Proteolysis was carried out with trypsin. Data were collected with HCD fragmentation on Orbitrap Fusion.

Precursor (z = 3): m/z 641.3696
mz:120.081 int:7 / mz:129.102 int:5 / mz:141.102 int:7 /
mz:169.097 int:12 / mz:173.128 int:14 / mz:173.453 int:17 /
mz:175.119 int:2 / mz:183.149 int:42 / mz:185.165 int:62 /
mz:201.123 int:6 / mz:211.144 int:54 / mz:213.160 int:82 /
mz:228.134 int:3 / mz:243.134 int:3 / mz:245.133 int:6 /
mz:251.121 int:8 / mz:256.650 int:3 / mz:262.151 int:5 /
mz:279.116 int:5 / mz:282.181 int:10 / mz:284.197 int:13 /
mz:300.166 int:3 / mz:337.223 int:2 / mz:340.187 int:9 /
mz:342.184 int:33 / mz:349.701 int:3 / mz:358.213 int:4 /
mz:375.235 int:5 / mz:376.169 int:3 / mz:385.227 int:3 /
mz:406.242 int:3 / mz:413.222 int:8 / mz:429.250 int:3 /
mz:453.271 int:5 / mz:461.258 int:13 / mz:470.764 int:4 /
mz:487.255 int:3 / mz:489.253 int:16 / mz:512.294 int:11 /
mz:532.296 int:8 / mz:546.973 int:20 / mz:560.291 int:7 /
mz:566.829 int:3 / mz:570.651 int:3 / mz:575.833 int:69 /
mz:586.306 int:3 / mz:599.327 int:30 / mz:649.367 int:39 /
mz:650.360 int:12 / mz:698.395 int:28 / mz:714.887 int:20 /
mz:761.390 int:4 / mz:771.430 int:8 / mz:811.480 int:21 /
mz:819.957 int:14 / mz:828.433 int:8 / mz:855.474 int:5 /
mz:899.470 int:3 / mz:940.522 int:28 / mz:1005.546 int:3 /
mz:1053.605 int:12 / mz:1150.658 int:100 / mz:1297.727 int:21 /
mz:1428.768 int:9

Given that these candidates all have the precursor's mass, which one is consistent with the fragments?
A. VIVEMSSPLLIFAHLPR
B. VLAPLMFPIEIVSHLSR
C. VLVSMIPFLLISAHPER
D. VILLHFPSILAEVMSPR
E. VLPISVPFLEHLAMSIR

B fits best. Count of matched b and y ions: 3 for A, 25 for B, 3 for C, 3 for D and 4 for E.

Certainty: 99%
Ions assigned: 175.119 y1, 262.151 y2, 375.235 y3, 512.294 y4, 256.650 y4(2+), 599.327 y5, 300.166 y5(2+), 698.395 y6, 349.701 y6(2+), 811.480 y7, 406.242 y7(2+), 940.522 y8, 470.764 y8(2+), 1053.605 y9, 1150.658 y10, 575.833 y10(2+), 1297.727 y11, 649.367 y11(2+), 1428.768 y12, 714.887 y12(2+), 771.430 y13(2+), 819.957 y14(2+), 546.973 y14(3+), 855.474 y15(2+), 570.651 y15(3+), 213.160 b2, 284.197 b3, 358.213 y3-NH3, 566.829 y10-H2O(2+), 185.165 a2, 141.102 int(AP-CO), 169.097 int(AP), 173.128 int(LS-CO), 183.149 int(PL-CO), 201.123 int(LS), 211.144 int(PL), 243.134 int(IE), 245.133 int(LM), 251.121 int(MF-CO), 279.116 int(MF), 282.181 int(LAP), 340.187 int(PIE), 342.184 int(PLM), 376.169 int(MFP), 413.222 int(APLM), 453.271 int(PIEI), 487.255 int(FPIE), 489.253 int(PLMF), 586.306 int(PLMFP), 120.081 immonium F